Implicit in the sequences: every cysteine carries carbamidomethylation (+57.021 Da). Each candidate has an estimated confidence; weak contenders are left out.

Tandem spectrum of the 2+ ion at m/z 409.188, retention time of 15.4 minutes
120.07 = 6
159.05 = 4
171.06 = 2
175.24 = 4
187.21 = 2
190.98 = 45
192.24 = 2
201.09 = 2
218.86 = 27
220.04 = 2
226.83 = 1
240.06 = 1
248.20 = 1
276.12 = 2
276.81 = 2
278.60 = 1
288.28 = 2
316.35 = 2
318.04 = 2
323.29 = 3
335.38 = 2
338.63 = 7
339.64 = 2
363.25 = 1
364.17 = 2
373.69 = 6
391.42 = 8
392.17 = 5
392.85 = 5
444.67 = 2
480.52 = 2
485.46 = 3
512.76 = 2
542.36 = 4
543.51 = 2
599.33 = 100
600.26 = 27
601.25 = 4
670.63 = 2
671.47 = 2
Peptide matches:
- AFGGM[+15.9949]YR (confident)
Modifications: oxidation on M5
Explained intensity: 63%
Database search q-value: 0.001
Source protein: Htaa domain-containing protein (SLIV_26365, A0ABM5R6R1)
Position in protein: 370-376
Species: Streptomyces lividans
Order not shown by the fragments: A1-F2, M5-Y6
Fragment ions:
y5 599.33
a2 190.98
y5 iso1 600.26
Imm-F 120.07
y4 542.36
y1 175.24
y3 485.46
b3 276.12

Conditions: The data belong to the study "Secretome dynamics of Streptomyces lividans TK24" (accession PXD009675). Sample origin: Streptomyces lividans TK24. The study follows how the secreted proteome of Streptomyces lividans TK24 changes with growth medium and growth phase. Cultures were grown in minimal medium, minimal medium with casamino acids, nutrient broth or phage medium. Culture supernatants were sampled in mid-log, late-log and stationary phase, with biological replicates. Recorded for this sample: strain: TK24; material: culture supernatant (secretome); medium: minimal medium; time: late-log exponential phase; method: in-solution digestion. Proteins were subjected to digestion with trypsin. The fragmentation method was CID. Fragment m/z values are accurate only to about 0.5.